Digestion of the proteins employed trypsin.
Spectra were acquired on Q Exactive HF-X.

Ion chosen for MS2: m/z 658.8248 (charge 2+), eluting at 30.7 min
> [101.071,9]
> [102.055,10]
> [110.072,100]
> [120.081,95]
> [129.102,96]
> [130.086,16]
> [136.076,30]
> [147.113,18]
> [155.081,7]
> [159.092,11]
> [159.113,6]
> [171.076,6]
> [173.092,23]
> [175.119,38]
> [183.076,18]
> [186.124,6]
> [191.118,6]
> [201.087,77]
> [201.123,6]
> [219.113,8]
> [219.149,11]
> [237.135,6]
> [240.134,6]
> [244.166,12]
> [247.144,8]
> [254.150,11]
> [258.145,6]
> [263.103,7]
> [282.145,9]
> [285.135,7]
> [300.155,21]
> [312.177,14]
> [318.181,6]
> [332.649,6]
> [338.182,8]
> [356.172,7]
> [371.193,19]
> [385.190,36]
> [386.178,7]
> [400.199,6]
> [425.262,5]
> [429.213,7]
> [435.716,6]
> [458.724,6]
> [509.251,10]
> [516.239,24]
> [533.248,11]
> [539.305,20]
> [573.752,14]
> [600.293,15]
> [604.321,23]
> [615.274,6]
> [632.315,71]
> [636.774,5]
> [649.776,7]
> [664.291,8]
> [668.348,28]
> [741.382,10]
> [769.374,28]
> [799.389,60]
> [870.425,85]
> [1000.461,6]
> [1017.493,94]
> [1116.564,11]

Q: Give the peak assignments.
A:
175.119	y1
312.177	y2
425.262	y3
539.305	y4
668.348	y5
799.389	y6
400.199	y6^2
870.425	y7
435.716	y7^2
1017.493	y8
509.251	y8^2
1116.564	y9
201.087	b2
300.155	b3
1000.461	y8-NH3
183.076	b2-H2O
282.145	b3-H2O
429.213	b4-H2O
102.055	a1
173.092	a2
191.118	int(FA-CO)
219.113	int(FA)
219.149	int(VF-CO)
247.144	int(VF)
318.181	int(AVF)
110.072	imm. H
120.081	imm. F

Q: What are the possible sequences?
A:
#1 EAVFAMENIHR, probability 99%